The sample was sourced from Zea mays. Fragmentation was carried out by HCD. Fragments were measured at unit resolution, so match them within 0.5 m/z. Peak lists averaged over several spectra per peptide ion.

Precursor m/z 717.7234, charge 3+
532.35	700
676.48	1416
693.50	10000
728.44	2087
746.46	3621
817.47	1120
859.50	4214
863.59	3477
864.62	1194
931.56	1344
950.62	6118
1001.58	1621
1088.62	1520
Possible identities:
* SYHGSTLIAASLSGLPALHQK, 0.90
Theoretical neutral mass: 2150.1484 Da | Share of listed intensity explained: 92% | Cleavages seen: 7 of 20
Labelled peaks:
532.35	700 unassigned
676.48	1416 y6-NH3
693.50	10000 y6
728.44	2087 b7-H2O
746.46	3621 b7
817.47	1120 unassigned
859.50	4214 b8
863.59	3477 y8
864.62	1194 y8 13C
931.56	1344 unassigned
950.62	6118 y9
1001.58	1621 b10
1088.62	1520 b11